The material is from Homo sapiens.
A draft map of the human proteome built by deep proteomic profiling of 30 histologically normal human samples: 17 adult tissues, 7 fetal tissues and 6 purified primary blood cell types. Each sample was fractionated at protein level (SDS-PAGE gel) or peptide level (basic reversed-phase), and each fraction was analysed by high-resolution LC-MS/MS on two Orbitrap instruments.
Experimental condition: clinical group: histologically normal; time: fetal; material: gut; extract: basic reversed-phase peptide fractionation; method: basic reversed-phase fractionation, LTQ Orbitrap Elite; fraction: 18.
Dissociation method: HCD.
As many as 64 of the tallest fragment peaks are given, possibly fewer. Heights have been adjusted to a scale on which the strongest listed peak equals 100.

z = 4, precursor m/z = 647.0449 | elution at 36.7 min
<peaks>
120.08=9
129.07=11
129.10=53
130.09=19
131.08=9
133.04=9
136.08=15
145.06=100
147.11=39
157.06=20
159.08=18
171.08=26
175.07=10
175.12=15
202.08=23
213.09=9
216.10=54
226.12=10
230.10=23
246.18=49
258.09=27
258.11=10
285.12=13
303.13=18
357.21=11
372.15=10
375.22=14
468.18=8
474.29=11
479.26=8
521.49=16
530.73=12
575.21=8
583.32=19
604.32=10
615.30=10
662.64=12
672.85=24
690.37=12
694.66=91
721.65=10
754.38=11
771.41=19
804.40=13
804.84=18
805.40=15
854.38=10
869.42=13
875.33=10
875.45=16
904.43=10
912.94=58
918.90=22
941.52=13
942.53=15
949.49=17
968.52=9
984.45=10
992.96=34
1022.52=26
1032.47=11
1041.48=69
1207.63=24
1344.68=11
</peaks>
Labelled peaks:
* 147.11 = y1 +K
* 246.18 = y2 +V
* 375.22 = y3 +E
* 474.29 = y4 +V
* 690.37 = y6 +SE
* 804.40 = y7 +N
* 875.45 = y8 +A
* 1022.52 = y9 +F
* 1207.63 = y11 +GK
* 604.32 = y11^2
* 1344.68 = y12 +H
* 672.85 = y12^2
* 754.38 = y13^2 +Y
* 869.42 = y15^2 +ET
* 912.94 = y16^2 +S
* 992.96 = y17^2 +C(cam)
* 1041.48 = y18^2 +P
* 694.66 = y18^3
* 145.06 = b2 +SG
* 216.10 = b3 +A
* 303.13 = b4 +S
* 129.10 = y1-H2O
* 130.09 = y1-NH3
* 357.21 = y3-H2O
* 904.43 = y16-NH3^2
* 984.45 = y17-NH3^2
* 1032.47 = y18-H2O^2
* 285.12 = b4-H2O
* 372.15 = b5-H2O
* 129.07 = internal GA
* 131.08 = internal AS-CO
* 157.06 = internal SS-H2O
* 159.08 = internal AS
* 175.07 = internal SS
* 202.08 = internal SN
* 230.10 = internal PC(cam)-CO
* 258.09 = internal PC(cam)
* 575.21 = internal PC(cam)SET
* 120.08 = immonium F
* 133.04 = immonium C(cam)
* 136.08 = immonium Y
Potential peptides:
  SGASSNPC(cam)SETYHGKFANSEVEVK (confident, 99%)
Modified residues: carbamidomethylation on C8; Chemical formula: C108H165N31O41S; Explained intensity: 76%; Protein: Carboxypeptidase A1 (CPA1, P15085); Protein positions: 264-287; Order taken from the database: S1-G2, S5-N6, E10-T11, G14-K15, S19-E20